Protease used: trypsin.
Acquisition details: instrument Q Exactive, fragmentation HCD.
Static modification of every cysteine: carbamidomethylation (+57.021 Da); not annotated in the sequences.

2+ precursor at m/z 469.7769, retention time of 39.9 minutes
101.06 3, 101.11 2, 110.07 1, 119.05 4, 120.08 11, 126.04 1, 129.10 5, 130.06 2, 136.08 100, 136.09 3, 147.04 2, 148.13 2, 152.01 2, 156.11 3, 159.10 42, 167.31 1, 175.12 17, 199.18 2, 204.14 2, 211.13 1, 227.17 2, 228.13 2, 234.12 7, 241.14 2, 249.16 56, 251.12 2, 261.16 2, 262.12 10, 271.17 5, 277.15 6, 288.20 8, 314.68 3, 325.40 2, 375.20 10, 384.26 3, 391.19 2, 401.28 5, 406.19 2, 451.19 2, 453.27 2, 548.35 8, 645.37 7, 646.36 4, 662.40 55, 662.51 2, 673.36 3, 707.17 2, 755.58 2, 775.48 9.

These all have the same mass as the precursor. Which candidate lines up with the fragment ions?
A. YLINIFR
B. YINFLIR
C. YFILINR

B
Matched b and y ions per candidate: 4 for A, 8 for B and 2 for C.

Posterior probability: 0.99
Explained peaks: imm Y at 136.08 | a_2 at 249.16 | y_5 at 662.40 | y_1 at 175.12 | imm F at 120.08 | int INF at 375.20 | int NF at 262.12 | y_6 at 775.48 | y_4 at 548.35 | y_2 at 288.20 | y_5-17 at 645.37 | int NF-28 at 234.12 | b_2 at 277.15 | y_3 at 401.28 | y_2-17 at 271.17 | y_3-17 at 384.26 | int IN at 228.13 | int LI-28 at 199.18 | int LI at 227.17 | b_3 at 391.19 | int FL at 261.16